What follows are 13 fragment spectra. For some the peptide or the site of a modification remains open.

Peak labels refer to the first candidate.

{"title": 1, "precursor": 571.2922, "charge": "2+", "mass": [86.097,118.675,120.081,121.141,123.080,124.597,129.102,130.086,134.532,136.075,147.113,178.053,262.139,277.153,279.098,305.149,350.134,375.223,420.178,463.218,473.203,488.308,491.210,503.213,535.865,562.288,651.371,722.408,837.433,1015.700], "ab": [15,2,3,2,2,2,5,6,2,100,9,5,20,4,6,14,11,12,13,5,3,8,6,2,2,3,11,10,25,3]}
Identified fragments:
  147.113 y1
  262.139 y2
  375.223 y3
  488.308 y4
  651.371 y5
  722.408 y6
  837.433 y7
  305.149 b2
  420.178 b3
  491.210 b4
  129.102 y1-H2O
  130.086 y1-NH3
  473.203 b4-H2O
  277.153 a2
  463.218 a4
  562.288 precursor-H2O++
  279.098 internal YD
  350.134 internal YDA
  86.097 L/I immonium
  136.075 Y immonium
Assignment: [Formyl]-LYDAYLLDK
Conf.: good
Next best: -

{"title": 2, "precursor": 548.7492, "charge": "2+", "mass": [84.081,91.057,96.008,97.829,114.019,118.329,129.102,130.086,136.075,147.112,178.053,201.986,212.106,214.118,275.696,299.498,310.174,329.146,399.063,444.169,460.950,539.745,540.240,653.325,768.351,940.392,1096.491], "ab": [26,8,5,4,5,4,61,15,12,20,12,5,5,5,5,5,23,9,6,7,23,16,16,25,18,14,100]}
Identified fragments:
  147.112 y1
  310.174 y2
  653.325 y6
  768.351 y7
  940.392 y9
  214.118 b2
  329.146 b3
  444.169 b4
  130.086 y1-NH3
  129.102 a1
  539.745 precursor-H2O++
  540.240 precursor-NH3++
  1096.491 precursor
  84.081 K-NH3 immonium
  136.075 Y immonium
Assignment: [Formyl]-KGDDGSAQYK
Conf.: good
Next best: K[Formyl]GDDGSAQYK - speculative
The site of the modification is ambiguous.

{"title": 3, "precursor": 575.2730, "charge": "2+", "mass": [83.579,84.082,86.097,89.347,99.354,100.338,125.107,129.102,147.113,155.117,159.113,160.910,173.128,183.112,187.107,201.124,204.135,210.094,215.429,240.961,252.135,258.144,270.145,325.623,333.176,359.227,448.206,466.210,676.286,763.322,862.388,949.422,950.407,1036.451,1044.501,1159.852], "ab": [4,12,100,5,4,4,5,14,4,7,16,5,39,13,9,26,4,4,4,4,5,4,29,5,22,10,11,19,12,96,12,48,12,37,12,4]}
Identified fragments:
  147.113 y1
  333.176 y2
  448.206 y3
  676.286 y5
  763.322 y6
  862.388 y7
  949.422 y8
  1036.451 y9
  201.124 b2
  129.102 y1-H2O
  466.210 y8-H2O++
  183.112 b2-H2O
  270.145 b3-H2O
  173.128 a2
  159.113 internal SV-CO
  187.107 internal SV
  84.082 K-NH3 immonium
  86.097 L/I immonium
Assignment: LSSVSNNDE[Carbamidomethyl]K
Conf.: tentative
Next best: LSSVSNND[Carbamidomethyl]EK - speculative
The site of the modification is ambiguous.

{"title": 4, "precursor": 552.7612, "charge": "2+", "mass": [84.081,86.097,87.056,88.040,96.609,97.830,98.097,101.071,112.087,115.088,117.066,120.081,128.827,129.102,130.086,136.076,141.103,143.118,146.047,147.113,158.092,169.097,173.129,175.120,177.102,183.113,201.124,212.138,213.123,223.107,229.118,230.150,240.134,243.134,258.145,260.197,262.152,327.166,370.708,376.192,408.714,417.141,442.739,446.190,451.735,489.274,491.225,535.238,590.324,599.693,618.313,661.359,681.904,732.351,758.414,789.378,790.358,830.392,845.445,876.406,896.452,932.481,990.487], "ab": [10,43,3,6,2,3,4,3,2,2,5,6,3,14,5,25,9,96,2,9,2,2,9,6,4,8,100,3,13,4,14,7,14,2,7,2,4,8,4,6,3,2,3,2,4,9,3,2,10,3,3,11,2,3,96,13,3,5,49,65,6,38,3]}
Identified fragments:
  147.113 y1
  260.197 y2
  489.274 y4
  618.313 y5
  732.351 y6
  789.378 y7
  876.406 y8
  229.118 b2
  129.102 y1-H2O
  130.086 y1-NH3
  88.040 a1
  201.124 a2
  240.134 internal ISG-H2O
  258.145 internal ISG
  84.081 K-NH3 immonium
  86.097 L/I immonium
  87.056 N immonium
Assignment: DISGNES[Formyl]NLK
Conf.: good
Next best: -

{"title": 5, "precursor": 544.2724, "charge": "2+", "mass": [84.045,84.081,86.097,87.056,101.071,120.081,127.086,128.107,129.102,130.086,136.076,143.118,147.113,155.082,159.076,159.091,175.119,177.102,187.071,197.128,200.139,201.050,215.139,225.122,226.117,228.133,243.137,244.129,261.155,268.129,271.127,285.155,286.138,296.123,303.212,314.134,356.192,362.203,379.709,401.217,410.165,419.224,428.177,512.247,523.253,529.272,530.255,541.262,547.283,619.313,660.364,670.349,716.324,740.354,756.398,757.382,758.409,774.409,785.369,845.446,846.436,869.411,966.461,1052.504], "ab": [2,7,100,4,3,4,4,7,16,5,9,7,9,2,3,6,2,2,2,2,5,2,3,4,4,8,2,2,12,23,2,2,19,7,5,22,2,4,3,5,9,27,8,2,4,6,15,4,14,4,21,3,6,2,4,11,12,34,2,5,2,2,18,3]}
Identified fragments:
  147.113 y1
  261.155 y2
  362.203 y3
  419.224 y4
  547.283 y5
  660.364 y6
  774.409 y7
  201.050 b2
  314.134 b3
  428.177 b4
  541.262 b5
  129.102 y1-H2O
  130.086 y1-NH3
  244.129 y2-NH3
  401.217 y4-H2O
  529.272 y5-H2O
  530.255 y5-NH3
  756.398 y7-H2O
  757.382 y7-NH3
  296.123 b3-H2O
  410.165 b4-H2O
  523.253 b5-H2O
  286.138 a3
  159.076 internal GT
  200.139 internal LN-CO
  228.133 internal LN
  285.155 internal GLN
  356.192 internal NLQ
  84.045 Q-NH3 immonium
  84.081 K-NH3 immonium
  86.097 L/I immonium
  87.056 N immonium
  101.071 Q immonium
Assignment: [Formyl]-DGLNLQGTNK
Conf.: good
Next best: -

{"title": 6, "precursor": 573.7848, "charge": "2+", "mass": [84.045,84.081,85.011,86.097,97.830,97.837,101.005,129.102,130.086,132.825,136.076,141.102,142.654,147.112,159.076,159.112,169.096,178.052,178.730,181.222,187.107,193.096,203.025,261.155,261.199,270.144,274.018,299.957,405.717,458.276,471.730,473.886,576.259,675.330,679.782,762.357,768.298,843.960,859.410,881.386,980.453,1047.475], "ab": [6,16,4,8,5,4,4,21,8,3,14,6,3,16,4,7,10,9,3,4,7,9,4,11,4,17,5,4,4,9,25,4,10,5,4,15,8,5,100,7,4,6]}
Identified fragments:
  147.112 y1
  261.155 y2
  576.259 y4
  675.330 y5
  762.357 y6
  859.410 y7
  187.107 b2
  129.102 y1-H2O
  130.086 y1-NH3
  471.730 y8-H2O++
  169.096 b2-H2O
  270.144 b3-H2O
  159.112 a2
  84.045 E-H2O immonium
  84.081 K-NH3 immonium
Assignment: VSTPSVEE[Carbamidomethyl]NK
Conf.: tentative
Next best: VSTPSVE[Carbamidomethyl]ENK - speculative
The site of the modification is ambiguous.

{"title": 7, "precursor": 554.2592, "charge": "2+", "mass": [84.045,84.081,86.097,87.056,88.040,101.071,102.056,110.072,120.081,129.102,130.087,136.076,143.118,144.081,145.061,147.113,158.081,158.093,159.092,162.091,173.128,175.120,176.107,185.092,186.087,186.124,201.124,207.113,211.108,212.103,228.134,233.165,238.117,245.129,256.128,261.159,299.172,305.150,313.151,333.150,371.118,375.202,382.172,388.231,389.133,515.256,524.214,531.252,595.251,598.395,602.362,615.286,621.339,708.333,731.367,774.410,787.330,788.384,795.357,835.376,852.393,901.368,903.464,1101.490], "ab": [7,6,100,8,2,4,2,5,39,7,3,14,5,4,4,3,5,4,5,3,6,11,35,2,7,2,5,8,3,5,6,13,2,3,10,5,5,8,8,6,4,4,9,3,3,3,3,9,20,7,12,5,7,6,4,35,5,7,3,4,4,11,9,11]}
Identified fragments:
  175.120 y1
  524.214 y4
  595.251 y5
  708.333 y6
  795.357 y7
  852.393 y8
  256.128 b2
  313.151 b3
  158.093 y1-NH3
  245.129 y2-NH3
  531.252 y5-CH4SO
  731.367 y7-CH4SO
  835.376 y8-NH3
  238.117 b2-H2O
  382.172 b4-H2O
  228.134 a2
  86.097 L/I immonium
  87.056 N immonium
  88.040 D immonium
Assignment: [Formyl]-NLGSIADM[Oxidation]SR
Conf.: good
Next best: -

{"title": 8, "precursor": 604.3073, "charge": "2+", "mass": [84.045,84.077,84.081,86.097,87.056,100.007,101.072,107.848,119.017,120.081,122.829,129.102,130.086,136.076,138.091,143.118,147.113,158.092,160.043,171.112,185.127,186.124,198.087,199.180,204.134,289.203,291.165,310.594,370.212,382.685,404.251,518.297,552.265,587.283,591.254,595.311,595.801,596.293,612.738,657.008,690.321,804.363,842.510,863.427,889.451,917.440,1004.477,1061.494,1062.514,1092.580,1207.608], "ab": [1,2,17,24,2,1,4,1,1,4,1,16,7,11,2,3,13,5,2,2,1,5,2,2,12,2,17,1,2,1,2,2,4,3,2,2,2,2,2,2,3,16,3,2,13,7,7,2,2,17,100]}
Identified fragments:
  147.113 y1
  204.134 y2
  291.165 y3
  404.251 y4
  518.297 y5
  591.254 b4
  690.321 b5
  804.363 b6
  917.440 b7
  1004.477 b8
  1061.494 b9
  129.102 y1-H2O
  130.086 y1-NH3
  186.124 y2-H2O
  889.451 a7
  595.801 precursor-NH3++
  1207.608 precursor
  84.081 K-NH3 immonium
  86.097 L/I immonium
  87.056 N immonium
  120.081 F immonium
Assignment: D[Carbamidomethyl]RFDVNISGK
Conf.: speculative
Next best: DRFD[Carbamidomethyl]VNISGK - speculative; [Carbamidomethyl]-DRFDVNISGK - speculative
The site of the modification is ambiguous.

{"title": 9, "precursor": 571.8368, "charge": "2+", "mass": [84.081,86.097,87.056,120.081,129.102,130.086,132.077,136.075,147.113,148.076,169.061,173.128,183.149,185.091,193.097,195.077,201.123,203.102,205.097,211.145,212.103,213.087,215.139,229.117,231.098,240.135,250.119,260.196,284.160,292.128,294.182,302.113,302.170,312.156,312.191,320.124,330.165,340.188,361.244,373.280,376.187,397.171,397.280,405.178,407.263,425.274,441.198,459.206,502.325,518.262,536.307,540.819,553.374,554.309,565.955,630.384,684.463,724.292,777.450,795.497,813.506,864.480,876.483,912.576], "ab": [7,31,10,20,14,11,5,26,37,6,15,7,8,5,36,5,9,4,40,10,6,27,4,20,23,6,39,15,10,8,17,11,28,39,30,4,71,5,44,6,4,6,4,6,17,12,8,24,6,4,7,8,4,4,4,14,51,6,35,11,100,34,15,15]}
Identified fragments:
  147.113 y1
  260.196 y2
  361.244 y3
  684.463 y6
  813.506 y7
  912.576 y8
  231.098 b2
  330.165 b3
  459.206 b4
  129.102 y1-H2O
  130.086 y1-NH3
  553.374 y5-H2O
  795.497 y7-H2O
  213.087 b2-H2O
  312.156 b3-H2O
  441.198 b4-H2O
  203.102 a2
  302.170 a3
  173.128 internal TV-CO
  183.149 internal LP-CO
  201.123 internal TV
  211.145 internal LP
  215.139 internal IT
  229.117 internal VE
  294.182 internal PIT-H2O
  312.191 internal PIT
  340.188 internal ELP
  425.274 internal LPIT
  84.081 K-NH3 immonium
  86.097 L/I immonium
Assignment: [Formyl]-TTVELPITIK
Conf.: fair
Next best: -

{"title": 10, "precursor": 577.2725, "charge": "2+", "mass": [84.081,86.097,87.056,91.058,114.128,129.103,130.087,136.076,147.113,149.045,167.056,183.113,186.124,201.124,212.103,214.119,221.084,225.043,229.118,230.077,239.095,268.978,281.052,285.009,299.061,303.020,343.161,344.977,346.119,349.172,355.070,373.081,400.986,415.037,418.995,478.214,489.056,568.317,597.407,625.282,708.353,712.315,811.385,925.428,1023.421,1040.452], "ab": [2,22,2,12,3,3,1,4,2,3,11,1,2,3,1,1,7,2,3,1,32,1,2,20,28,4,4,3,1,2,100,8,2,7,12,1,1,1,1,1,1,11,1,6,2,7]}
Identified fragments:
  147.113 y1
  349.172 y3
  478.214 y4
  625.282 y5
  712.315 y6
  811.385 y7
  925.428 y8
  1040.452 y9
  229.118 b2
  343.161 b3
  129.103 y1-H2O
  130.087 y1-NH3
  1023.421 y9-NH3
  201.124 a2
  84.081 K-NH3 immonium
  86.097 L/I immonium
  87.056 N immonium
Assignment: IDNVSFESS[Formyl]K
Conf.: tentative
Next best: IDNVSFES[Formyl]SK - tentative
The site of the modification is ambiguous.

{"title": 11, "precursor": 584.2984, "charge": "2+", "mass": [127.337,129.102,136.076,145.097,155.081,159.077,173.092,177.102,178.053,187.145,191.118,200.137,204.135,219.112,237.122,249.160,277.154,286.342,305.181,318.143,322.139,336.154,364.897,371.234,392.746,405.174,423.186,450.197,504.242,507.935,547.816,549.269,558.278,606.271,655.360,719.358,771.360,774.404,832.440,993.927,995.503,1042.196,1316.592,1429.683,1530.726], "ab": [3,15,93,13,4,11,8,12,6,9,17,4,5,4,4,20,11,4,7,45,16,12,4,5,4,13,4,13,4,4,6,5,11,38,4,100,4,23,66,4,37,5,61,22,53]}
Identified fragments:
  204.135 y2
  305.181 y3
  606.271 y5
  719.358 y6
  832.440 y7
  995.503 y8
  173.092 b2
  336.154 b3
  129.102 y1-H2O
  155.081 b2-H2O
  318.143 b3-H2O
  145.097 a2
  159.077 internal TG
  249.160 internal YL-CO
  277.154 internal YL
  136.076 Y immonium
Assignment: ATYLIDE[Carbamidomethyl]TGK
Conf.: tentative
Next best: ATYLID[Carbamidomethyl]ETGK - speculative
The site of the modification is ambiguous.

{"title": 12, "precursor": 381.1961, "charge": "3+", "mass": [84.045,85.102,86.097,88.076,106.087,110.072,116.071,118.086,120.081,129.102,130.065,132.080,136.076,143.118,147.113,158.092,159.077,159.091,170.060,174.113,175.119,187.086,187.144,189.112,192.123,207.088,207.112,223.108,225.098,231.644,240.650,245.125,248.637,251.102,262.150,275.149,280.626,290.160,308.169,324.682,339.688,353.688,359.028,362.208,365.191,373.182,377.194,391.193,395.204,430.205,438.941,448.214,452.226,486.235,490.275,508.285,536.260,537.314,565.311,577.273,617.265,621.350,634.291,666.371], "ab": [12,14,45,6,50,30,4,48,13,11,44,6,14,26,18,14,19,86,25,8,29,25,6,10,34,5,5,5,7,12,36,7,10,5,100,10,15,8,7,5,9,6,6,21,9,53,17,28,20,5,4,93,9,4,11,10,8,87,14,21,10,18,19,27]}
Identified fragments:
  175.119 y1
  262.150 y2
  448.214 y3
  634.291 y4
  486.235 y7++
  308.169 b3
  395.204 b4
  508.285 b5
  158.092 y1-NH3
  245.125 y2-NH3
  430.205 y3-H2O
  617.265 y4-NH3
  365.191 y5-H2O++
  290.160 b3-H2O
  377.194 b4-H2O
  490.275 b5-H2O
  143.118 a2
  207.088 internal HS-H2O
  225.098 internal HS
  86.097 L/I immonium
  110.072 H immonium
  159.091 W immonium
Assignment: GIHSLWE[Carbamidomethyl]SR
Conf.: fair
Next best: -

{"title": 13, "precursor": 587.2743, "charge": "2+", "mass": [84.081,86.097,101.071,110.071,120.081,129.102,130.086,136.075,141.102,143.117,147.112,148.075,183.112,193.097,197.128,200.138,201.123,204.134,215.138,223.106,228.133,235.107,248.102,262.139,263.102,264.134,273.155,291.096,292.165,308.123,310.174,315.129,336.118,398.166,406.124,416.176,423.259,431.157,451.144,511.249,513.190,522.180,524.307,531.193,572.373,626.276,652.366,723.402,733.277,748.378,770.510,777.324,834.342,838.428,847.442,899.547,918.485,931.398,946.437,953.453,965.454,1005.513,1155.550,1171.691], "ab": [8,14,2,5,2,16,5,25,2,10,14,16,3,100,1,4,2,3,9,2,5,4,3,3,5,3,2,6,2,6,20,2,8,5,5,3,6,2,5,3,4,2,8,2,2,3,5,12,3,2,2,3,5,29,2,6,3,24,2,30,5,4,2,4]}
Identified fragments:
  147.112 y1
  310.174 y2
  423.259 y3
  524.307 y4
  652.366 y5
  723.402 y6
  838.428 y7
  953.453 y8
  336.118 b2
  451.144 b3
  522.180 b4
  129.102 y1-H2O
  130.086 y1-NH3
  292.165 y2-H2O
  733.277 b6-H2O
  193.097 a1
  308.123 a2
  197.128 internal TI-H2O
  215.138 internal TI
  315.129 internal DAQ
  416.176 internal DAQT
  84.081 K-NH3 immonium
  86.097 L/I immonium
  101.071 Q immonium
  136.075 Y immonium
Assignment: [Carbamidomethyl]-YDDAQTIYK
Conf.: good
Next best: -

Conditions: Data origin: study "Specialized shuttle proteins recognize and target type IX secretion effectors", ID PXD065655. Taxonomy: Flavobacterium johnsoniae. The digesting enzyme was trypsin. The instrument in this experiment was Q Exactive Plus. Charge deconvolution was applied to those fragments whose charge was readable.